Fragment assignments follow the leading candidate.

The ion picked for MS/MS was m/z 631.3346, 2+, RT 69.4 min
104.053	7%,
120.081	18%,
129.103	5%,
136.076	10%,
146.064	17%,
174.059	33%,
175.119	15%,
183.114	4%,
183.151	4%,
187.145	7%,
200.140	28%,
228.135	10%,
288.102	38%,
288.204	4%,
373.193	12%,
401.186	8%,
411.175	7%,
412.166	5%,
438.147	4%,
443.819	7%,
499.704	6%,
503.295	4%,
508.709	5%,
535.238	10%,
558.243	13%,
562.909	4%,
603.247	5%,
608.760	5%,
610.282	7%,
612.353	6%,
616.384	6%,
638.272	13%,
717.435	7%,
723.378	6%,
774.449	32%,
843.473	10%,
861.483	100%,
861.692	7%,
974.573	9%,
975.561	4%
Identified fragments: M immonium at 104.053, a1 at 146.064, b1 at 174.059, y1 at 175.119, int. NI-28 at 200.140, int. NI at 228.135, b2 at 288.102, y2 at 288.204, a3 at 373.193, b3 at 401.186, y4 at 503.295, y5 at 616.384, y7 at 774.449, y8-18 at 843.473, y8 at 861.483, y9 at 974.573
Peptide: (ac)-MNISGTLNTLR
Estimated confidence: 99%
Calculated mass: 1260.6496 Da; Error: +4.0 ppm; Intensity explained: 66%; Backbone bonds with an ion: 8 of 10; Protein match: Phosphatidylglycerophosphatase GEP4, mitochondrial (GEP4, P38812); Protein positions: 1-11; Taxon: Saccharomyces cerevisiae; Order taken from the database: G5-T6, N8-T9

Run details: The sample under study is from Saccharomyces cerevisiae. Conditions of this sample: material: mitochondria; genotype: wild type; method: Orbitrap Exploris 480, DDA positive mode. The enzyme used for digestion was trypsin. Fragmentation | HCD.